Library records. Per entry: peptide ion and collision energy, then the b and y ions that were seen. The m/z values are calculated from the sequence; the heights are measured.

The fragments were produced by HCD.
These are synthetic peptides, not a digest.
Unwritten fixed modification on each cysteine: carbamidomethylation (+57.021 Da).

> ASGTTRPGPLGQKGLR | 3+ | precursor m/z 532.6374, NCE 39
- 159.0764/32 b2
- 175.1190/30 y1
- 301.1927/3 y5++
- 329.7034/3 y6++
- 345.2245/14 y3
- 386.2454/2 y7++
- 413.2143/2 b9++
- 434.7718/5 y8++
- 463.2825/2 y9++
- 469.7563/2 b10++
- 473.3195/14 y4
- 498.2671/3 b11++
- 511.8089/16 y10++
- 574.2944/3 b6
- 589.8594/6 y11++
- 601.3780/6 y5
- 626.3439/6 b13++
- 640.3833/19 y12++
- 658.3995/25 y6
- 690.9072/21 y13++
- 711.3966/14 b15++
- 719.4178/100 y14++
- 728.3686/8 b8
- 762.9339/75 y15++
- 771.4835/8 y7
- 868.5363/3 y8
- 925.5578/5 y9
- 938.5054/5 b10
- 1022.6105/33 y10

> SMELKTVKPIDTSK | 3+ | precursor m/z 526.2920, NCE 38
- 147.1128/22 y1
- 219.0798/34 b2
- 234.1448/21 y2
- 330.6818/27 y6++
- 335.1925/31 y3
- 348.1224/26 b3
- 394.7292/4 y7++
- 450.2195/36 y4
- 461.2065/5 b4
- 494.7873/4 y9++
- 558.8348/10 y10++
- 563.3035/19 y5
- 589.3014/3 b5
- 615.3768/6 y11++
- 660.3563/100 y6
- 679.8981/10 y12++
- 690.3491/8 b6
- 745.4183/4 y13++
- 788.4512/19 y7
- 887.5197/10 y8
- 988.5673/21 y9
- 1116.6624/4 y10

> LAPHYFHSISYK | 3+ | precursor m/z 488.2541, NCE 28
- 147.1128/8 y1
- 185.1284/25 b2
- 310.1761/5 y2
- 367.6952/3 y6++
- 397.2082/12 y3
- 433.7190/3 b7++
- 441.2294/1 y7++
- 477.2350/3 b8++
- 510.2922/5 y4
- 522.7611/12 y8++
- 577.2931/3 b10++
- 591.2905/59 y9++
- 597.3243/21 y5
- 639.8170/100 y10++
- 675.3355/12 y11++
- 734.3832/8 y6
- 881.4516/11 y7
- 1044.5149/21 y8
- 1181.5739/3 y9

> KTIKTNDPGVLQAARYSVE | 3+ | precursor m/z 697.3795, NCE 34
- 148.0604/88 y1
- 230.1499/10 b2
- 247.1288/24 y2
- 334.1609/1 y3
- 343.2340/19 b3
- 401.2269/11 b7++
- 449.7533/2 b8++
- 462.2327/3 y8++
- 471.3289/14 b4
- 478.2640/46 b9++
- 497.2242/2 y4
- 527.7982/45 b10++
- 572.3766/2 b5
- 584.3402/10 b11++
- 645.3461/4 y12++
- 648.3695/10 b12++
- 653.3253/13 y5
- 683.8881/2 b13++
- 724.3624/51 y6
- 795.3995/100 y7
- 801.4465/38 b7
- 874.4523/2 y16++
- 878.9888/2 b16++
- 898.4993/1 b8
- 922.5049/13 b17++
- 923.4581/80 y8
- 955.5208/20 b9
- 972.0391/4 b18++
- 1036.5422/53 y9
- 1054.5891/27 b10
- 1135.6106/3 y10
- 1167.6732/5 b11
- 1192.6321/2 y11

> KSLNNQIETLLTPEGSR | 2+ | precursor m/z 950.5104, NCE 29
- 175.1190/17 y1
- 319.1725/17 y3
- 545.2678/100 y5
- 646.3155/50 y6
- 685.3628/8 b6
- 759.3995/33 y7
- 798.4468/17 b7
- 872.4836/25 y8
- 927.4894/17 b8
- 973.5313/33 y9
- 1102.5739/58 y10
- 1141.6212/8 b10
- 1215.6580/42 y11
- 1254.7052/8 b11
- 1343.7166/8 y12

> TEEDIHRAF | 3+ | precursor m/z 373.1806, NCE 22
- 166.0863/13 y1
- 231.0975/28 b2
- 237.1234/4 y2
- 265.6453/17 y4++
- 322.1874/51 y5++
- 379.7008/14 y6++
- 393.2245/15 y3
- 441.2092/2 b7++
- 444.2221/100 y7++
- 475.1671/9 b4
- 508.7434/97 y8++
- 530.2834/33 y4
- 643.3674/7 y5
- 758.3944/10 y6

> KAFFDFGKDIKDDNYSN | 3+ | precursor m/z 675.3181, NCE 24
- 133.0608/100 y1
- 200.1394/7 b2
- 220.0928/72 y2
- 347.2078/5 b3
- 383.1561/6 y3
- 471.2476/2 b8++
- 494.2762/4 b4
- 497.1991/3 y4
- 528.7611/11 b9++
- 585.3031/15 b10++
- 606.2806/2 y10++
- 609.3031/30 b5
- 612.2260/1 y5
- 634.7913/1 y11++
- 649.3506/8 b11++
- 706.8641/6 b12++
- 708.3255/25 y12++
- 727.2529/1 y6
- 756.3715/8 b6
- 764.3776/11 b13++
- 765.8390/3 y13++
- 813.3930/11 b7
- 821.3990/17 b14++
- 839.3732/6 y14++
- 855.3479/6 y7
- 902.9307/68 b15++
- 912.9074/15 y15++
- 941.4880/3 b8
- 946.4467/70 b16++
- 948.4260/27 y16++
- 968.4319/4 y8
- 1056.5149/2 b9
- 1083.4589/5 y9
- 1169.5990/3 b10

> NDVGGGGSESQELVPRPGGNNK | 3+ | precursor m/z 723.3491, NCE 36
- 147.1128/3 y1
- 230.0771/84 b2
- 261.1557/3 y2
- 329.1456/27 b3
- 386.1670/2 b4
- 420.2278/6 y8++
- 469.7620/3 y9++
- 526.3040/2 y10++
- 586.2944/15 y6
- 590.8253/3 y11++
- 698.3706/6 y13++
- 742.3954/3 y7
- 762.8919/2 y14++
- 806.4079/4 y15++
- 834.9186/2 y16++
- 839.4482/100 y8
- 863.4294/2 y17++
- 891.9401/3 y18++
- 920.4508/9 y19++
- 938.5167/30 y9
- 969.9850/2 y20++
- 1051.6007/22 y10
- 1180.6433/20 y11
- 1308.7019/8 y12
- 1395.7339/10 y13

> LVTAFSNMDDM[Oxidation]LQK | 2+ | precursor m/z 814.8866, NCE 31
- 147.1128/41 y1
- 213.1598/86 b2
- 275.1714/15 y2
- 314.2074/43 b3
- 385.2445/15 b4
- 388.2554/19 y3
- 535.2908/22 y4
- 650.3178/25 y5
- 765.3447/48 y6
- 896.3852/25 y7
- 1010.4282/37 y8
- 1097.4602/100 y9
- 1244.5286/72 y10
- 1315.5657/21 y11
- 1416.6134/39 y12

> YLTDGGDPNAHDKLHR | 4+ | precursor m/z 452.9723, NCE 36
- 175.1190/51 y1
- 277.1547/12 b2
- 312.1779/23 y2
- 363.1967/8 y9+++
- 378.2024/3 b3
- 403.2250/30 y6++
- 425.2619/18 y3
- 438.7436/15 y7++
- 493.2293/5 b4
- 495.7650/26 y8++
- 544.2914/100 y9++
- 553.3569/41 y4
- 601.8049/3 y10++
- 630.3156/12 y11++
- 658.8264/16 y12++
- 668.3839/40 y5
- 716.3398/6 y13++
- 805.4427/36 y6
- 876.4799/21 y7
- 990.5228/10 y8
- 1087.5756/6 y9